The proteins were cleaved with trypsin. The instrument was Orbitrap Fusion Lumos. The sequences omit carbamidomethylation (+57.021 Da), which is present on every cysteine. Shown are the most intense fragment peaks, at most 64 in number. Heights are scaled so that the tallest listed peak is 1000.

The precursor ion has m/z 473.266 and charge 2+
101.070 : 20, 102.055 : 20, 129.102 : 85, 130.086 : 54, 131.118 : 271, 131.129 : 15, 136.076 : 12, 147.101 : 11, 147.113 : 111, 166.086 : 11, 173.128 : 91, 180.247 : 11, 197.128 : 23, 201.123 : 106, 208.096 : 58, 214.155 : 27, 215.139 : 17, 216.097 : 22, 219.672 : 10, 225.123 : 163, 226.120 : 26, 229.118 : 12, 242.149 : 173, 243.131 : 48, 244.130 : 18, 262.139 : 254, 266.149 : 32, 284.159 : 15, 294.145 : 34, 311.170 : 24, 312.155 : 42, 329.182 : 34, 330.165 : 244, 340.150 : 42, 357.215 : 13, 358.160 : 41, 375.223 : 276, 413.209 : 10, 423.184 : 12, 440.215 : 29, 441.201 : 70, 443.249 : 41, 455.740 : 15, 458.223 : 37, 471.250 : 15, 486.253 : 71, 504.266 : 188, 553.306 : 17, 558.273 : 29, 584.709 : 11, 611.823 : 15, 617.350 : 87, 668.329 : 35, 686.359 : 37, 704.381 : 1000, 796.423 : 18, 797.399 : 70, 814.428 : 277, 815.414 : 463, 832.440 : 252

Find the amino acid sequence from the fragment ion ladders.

Precursor m/z = 473.266, charge = 2+, neutral mass = 944.517 Da.

y series read C-terminus first; origin at water plus a proton (19.018):
y1 147.113: +128.095 = K
y2 262.139: +115.026 = D
y3 375.223: +113.084 = L/I
y4 504.266: +129.043 = E
y5 617.350: +113.084 = L/I
y6 704.381: +87.031 = S
y7 832.440: +128.059 = Q
Remainder from the last y ion to MH+: 113.08 = L/I

Start at 1.007 (a proton) and follow the b series from the N-terminus:
b2 242.149: +241.142 = maybe L/I + Q; order not shown
b3 329.182: +87.033 = S

The peptide assignment is IQSLELDK, for which the calculated mass is 944.518 Da. Caveat: nothing in these steps tells L from I.

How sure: high, 99%
Labelled peaks: 147.113 y1+ | 262.139 y2+ | 375.223 y3+ | 504.266 y4+ | 617.350 y5+ | 704.381 y6+ | 832.440 y7+ | 242.149 b2+ | 329.182 b3+ | 129.102 y1-H2O+ | 130.086 y1-NH3+ | 244.130 y2-H2O+ | 357.215 y3-H2O+ | 486.253 y4-H2O+ | 814.428 y7-H2O+ | 815.414 y7-NH3+ | 225.123 b2-NH3+ | 311.170 b3-H2O+ | 312.155 b3-NH3+ | 214.155 a2+ | 173.128 int SL-CO | 201.123 int SL | 216.097 int QS | 229.118 int LD | 330.165 int SLE | 340.150 int ELD-H2O | 358.160 int ELD | 443.249 int SLEL | 458.223 int QSLE | 101.070 imm Q | 102.055 imm E